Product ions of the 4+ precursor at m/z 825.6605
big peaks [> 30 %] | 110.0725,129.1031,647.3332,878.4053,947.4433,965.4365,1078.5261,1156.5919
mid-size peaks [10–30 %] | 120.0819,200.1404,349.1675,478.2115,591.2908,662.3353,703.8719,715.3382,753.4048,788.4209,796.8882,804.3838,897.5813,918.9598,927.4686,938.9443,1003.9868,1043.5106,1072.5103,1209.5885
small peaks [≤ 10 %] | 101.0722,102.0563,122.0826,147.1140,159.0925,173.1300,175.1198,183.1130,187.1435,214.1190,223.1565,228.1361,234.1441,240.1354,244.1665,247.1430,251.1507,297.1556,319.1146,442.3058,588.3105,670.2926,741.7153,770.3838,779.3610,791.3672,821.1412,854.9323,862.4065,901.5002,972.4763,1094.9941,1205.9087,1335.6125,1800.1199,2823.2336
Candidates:
1) KANVDEFPAAIHIVSDEKEQISSEALEACR (confident, 99%)
Chemical formula: C141H227N39O50S; Error: -0.3 ppm; Intensity explained: 78%; Cleavages seen: 20 of 29; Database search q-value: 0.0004; Precursor neutral mass: 3298.613 Da
What each peak is: 101.0722: immonium Q | 102.0563: immonium E | 110.0725: immonium H | 120.0819: immonium F | 175.1198: y1 | 183.1130: b2-NH3 | 200.1404: b2 | 214.1190: NV internal | 223.1565: IH-CO internal | 240.1354: PAA internal | 251.1507: IH internal | 297.1556: b3-NH3 | 349.1675: y3 | 478.2115: y4 | 591.2908: y5 | 647.3332: b12²⁺ | 662.3353: y6 | 703.8719: b13²⁺ | 715.3382: y19³⁺ | 753.4048: b14²⁺ | 788.4209: b15-NH3²⁺ | 791.3672: y7 | 796.8882: y14²⁺ | 804.3838: b7 | 878.4053: y8 | 918.9598: b17²⁺ | 938.9443: y17-NH3²⁺ | 947.4433: y17²⁺ | 965.4365: y9 | 972.4763: b9 | 1003.9868: y18²⁺ | 1043.5106: b10 | 1072.5103: y19²⁺ | 1078.5261: y10 | 1156.5919: b11 | 1335.6125: y12

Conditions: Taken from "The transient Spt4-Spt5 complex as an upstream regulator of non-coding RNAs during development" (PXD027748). This one is from Paramecium tetraurelia. The study examines the role of the Spt4-Spt5 elongation complex in germline non-coding transcription during meiosis in Paramecium tetraurelia. Cells expressing 3xFLAG-tagged Spt4mB or Spt5m, and control cells, were harvested at the start of the sexual cycle, and anti-FLAG pull-downs were analysed by mass spectrometry to identify interacting proteins. Anti-FLAG M2 agarose immunoprecipitation from whole-cell lysates, glycine or 3xFLAG peptide elution; TCEP reduction, MMTS blocking, trypsin digestion; nanoACQUITY RP-18 nano-LC, 160 min ACN gradient, Q Exactive data-dependent MS/MS. Conditions of this sample: material: whole-cell extract; time: beginning of sexual cycle (meiosis); medium: WGP medium, then starved; extract: anti-FLAG immunoprecipitate. The sample was digested using trypsin. Instrument: Q Exactive.